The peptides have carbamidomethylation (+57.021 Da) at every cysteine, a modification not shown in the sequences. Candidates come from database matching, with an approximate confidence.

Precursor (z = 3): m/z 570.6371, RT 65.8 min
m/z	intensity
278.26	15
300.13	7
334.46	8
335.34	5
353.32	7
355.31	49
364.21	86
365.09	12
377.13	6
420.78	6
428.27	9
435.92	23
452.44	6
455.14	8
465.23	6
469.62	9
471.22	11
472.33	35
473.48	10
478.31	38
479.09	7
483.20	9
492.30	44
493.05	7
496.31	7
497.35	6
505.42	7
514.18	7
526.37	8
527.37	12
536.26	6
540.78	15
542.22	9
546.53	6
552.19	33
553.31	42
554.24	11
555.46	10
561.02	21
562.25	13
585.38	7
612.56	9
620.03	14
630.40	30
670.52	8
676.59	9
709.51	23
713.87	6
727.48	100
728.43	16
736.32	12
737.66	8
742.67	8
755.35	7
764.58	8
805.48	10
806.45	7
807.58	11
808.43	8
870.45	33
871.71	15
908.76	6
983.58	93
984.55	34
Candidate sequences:
1. AIAGHGFTDIPGTPSIR (prob. 90%)
Mods: none
Molecular formula: C76H120N22O23
Monoisotopic mass: 1708.8897 Da
Explained intensity: 52%
Source protein: OmpA domain protein (MXAN_6246, Q1CYZ8)
Residues: 284-300
Residues whose order the peaks leave open: A1-T8, G12-T13, P14-R17
Ions assigned:
ion	m/z
y7	727.48
b10	983.58
y7 2+	364.21
b10 2+	492.30
y9 2+	478.31
y4	472.33
b10 isotope	984.55
b9	870.45
y6	630.40
b9 2+	435.92
y7 isotope	728.43
b11 2+	540.78
b13 2+	620.03
y4 isotope	473.48
b8	755.35
y8 2+	420.78

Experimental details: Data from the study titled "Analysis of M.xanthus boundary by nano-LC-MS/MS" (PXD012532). organism=Myxococcus xanthus DK 1622. Colony cells at interaction zone scraped from CTT agar, sonicated in PBS, reduced/alkylated, filter desalted, trypsin in-solution digest, ZipTip C18; nano-LC C18 (Reprosil) 120 min gradient, LTQ Orbitrap Velos Pro, DDA top10 CID. The sample: strain: DK1622; material: colony cells from interaction zone; medium: CTT agar (1.5%); pairing: wild type with wild type (non-boundary); genotype: wild type. The peptides result from digestion with trypsin. Tandem mass spectra were obtained on LTQ Orbitrap Velos by means of CID fragmentation. MS2 resolution: low (0.5 m/z tolerance).